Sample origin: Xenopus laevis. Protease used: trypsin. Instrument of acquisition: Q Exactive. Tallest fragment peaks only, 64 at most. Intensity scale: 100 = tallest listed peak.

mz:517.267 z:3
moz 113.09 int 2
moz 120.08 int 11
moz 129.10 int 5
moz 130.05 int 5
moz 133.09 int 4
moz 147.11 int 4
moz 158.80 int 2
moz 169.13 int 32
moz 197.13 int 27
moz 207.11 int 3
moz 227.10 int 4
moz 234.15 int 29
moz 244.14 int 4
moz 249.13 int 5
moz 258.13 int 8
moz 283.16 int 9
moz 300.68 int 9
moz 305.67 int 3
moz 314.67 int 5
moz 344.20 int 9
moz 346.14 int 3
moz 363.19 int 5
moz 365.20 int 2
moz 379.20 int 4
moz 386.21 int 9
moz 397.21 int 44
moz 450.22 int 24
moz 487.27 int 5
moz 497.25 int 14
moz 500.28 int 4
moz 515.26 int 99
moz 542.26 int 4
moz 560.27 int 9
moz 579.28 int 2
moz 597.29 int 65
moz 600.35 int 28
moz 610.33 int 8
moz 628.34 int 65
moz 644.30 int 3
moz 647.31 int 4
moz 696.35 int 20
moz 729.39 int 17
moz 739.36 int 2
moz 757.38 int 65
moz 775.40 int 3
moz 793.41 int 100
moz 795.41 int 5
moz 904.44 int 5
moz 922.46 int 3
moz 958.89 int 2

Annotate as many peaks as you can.
m/z 147.11: y1
m/z 234.15: y2
m/z 363.19: y3
m/z 450.22: y4
m/z 597.29: y5
m/z 696.35: y6
m/z 793.41: y7
m/z 397.21: y7 2+
m/z 922.46: y8
m/z 515.26: b4
m/z 258.13: b4 2+
m/z 628.34: b5
m/z 314.67: b5 2+
m/z 757.38: b6
m/z 379.20: b6 2+
m/z 129.10: y1-H2O
m/z 579.28: y5-H2O
m/z 775.40: y7-H2O
m/z 904.44: y8-H2O
m/z 497.25: b4-H2O
m/z 249.13: b4-H2O 2+
m/z 610.33: b5-H2O
m/z 305.67: b5-H2O 2+
m/z 487.27: a4
m/z 600.35: a5
m/z 729.39: a6
m/z 169.13: PV-CO internal
m/z 197.13: PV internal
m/z 227.10: EP internal
m/z 344.20: PVF internal
m/z 386.21: RTQ internal
m/z 560.27: PVFSE internal
m/z 647.31: PVFSES internal
m/z 120.08: immonium F

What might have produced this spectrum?
  ERTQIEPVFSESK (prob. 0.99)

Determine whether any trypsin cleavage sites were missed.
Yes, 1: after R2.

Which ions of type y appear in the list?
y1, y2, y3, y4, y5, y6, y7 and y8.